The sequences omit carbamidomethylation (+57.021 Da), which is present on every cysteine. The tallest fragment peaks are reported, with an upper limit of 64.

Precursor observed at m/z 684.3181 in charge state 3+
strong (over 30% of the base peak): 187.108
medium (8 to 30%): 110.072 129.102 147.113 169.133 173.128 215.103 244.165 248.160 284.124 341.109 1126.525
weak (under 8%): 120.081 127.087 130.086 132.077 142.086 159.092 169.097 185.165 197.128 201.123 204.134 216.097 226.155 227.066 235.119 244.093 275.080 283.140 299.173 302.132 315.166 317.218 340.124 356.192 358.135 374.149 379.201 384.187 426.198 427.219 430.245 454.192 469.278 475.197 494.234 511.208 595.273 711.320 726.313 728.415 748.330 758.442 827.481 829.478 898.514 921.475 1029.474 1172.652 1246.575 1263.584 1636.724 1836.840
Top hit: DVSINCVHPGFVMTDMTK
Reliability: 0.99
Monoisotopic mass: 2049.9322 Da
Mass error: +0.1 ppm
Matched intensity: 62%
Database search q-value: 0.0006
Stretches of unproven order: D1-V2, N5-V7, G10-V12, T14-D15
Peak assignments: 110.07 [Imm-H], 120.08 [Imm-F], 129.10 [y1-H2O+], 130.09 [y1-NH3+], 147.11 [y1+], 173.13 [int SI-CO], 187.11 [a2+], 201.12 [int SI], 215.10 [b2+], 235.12 [int HP], 248.16 [y2+], 275.08 [int NC], 284.12 [b3-H2O+], 302.13 [b3+], 315.17 [int SIN], 374.15 [int NCV], 379.20 [y3+], 475.20 [int SINC], 511.21 [int NCVH], 595.27 [y5+], 726.31 [y6+], 1029.47 [y9+], 1126.53 [y10+], 1263.58 [y11+], 1636.72 [y14+], 1836.84 [y16+]

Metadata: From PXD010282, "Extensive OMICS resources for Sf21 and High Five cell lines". Species listed for the study: Spodoptera frugiperda and Trichoplusia ni. Experimental condition: strain: Sf21; material: cells; extract: tryptic peptides, high pH reversed-phase prefractionated; method: MaxQuant Andromeda peak list, HCD FTMS. The protein sample was treated with trypsin for digestion. Processing: isotope clusters collapsed and converted to charge 1; other peaks left as measured.